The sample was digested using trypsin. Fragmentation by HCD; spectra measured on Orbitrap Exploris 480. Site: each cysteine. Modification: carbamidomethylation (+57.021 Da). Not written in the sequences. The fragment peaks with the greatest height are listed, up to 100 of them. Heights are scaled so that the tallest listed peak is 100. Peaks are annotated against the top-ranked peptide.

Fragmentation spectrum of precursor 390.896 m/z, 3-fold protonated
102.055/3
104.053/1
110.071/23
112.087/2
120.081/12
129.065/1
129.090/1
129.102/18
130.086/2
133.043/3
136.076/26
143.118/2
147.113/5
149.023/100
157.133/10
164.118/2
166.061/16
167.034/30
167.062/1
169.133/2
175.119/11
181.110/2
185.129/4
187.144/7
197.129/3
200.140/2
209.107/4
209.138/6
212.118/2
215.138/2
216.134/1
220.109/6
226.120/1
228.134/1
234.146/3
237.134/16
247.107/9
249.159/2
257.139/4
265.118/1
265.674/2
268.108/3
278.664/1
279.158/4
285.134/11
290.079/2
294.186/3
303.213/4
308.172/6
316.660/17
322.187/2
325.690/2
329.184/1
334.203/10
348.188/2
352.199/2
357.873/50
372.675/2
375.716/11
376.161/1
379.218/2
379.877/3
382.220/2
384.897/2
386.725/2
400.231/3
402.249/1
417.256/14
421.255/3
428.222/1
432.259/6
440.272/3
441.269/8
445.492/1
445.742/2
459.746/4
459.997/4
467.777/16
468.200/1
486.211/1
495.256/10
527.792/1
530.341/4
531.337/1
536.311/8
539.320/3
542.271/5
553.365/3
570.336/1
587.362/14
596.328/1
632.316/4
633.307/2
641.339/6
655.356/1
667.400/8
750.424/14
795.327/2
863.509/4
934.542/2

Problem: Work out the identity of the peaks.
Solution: 110.07: H immonium; 112.09: R-17 immonium; 136.08: Y immonium; 175.12: y(1); 209.14: a(2); 237.13: b(2); 265.67: y(4)^2+; 294.19: y(5)^2+; 303.21: y(2); 308.17: b(3); 322.19: int(HAL); 357.87: y(9)^3+; 375.72: y(6)^2+; 384.90: prec-18^3+; 400.23: y(3)-17; 417.26: y(3); 421.26: b(4); 432.26: y(7)^2+; 467.78: y(8)^2+; 527.79: y(9)-17^2+; 530.34: y(4); 536.31: y(9)^2+; 570.34: y(5)-17; 587.36: y(5); 641.34: b(6); 750.42: y(6); 863.51: y(7); 934.54: y(8)

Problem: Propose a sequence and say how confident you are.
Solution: VHALYGLNKR (0.99)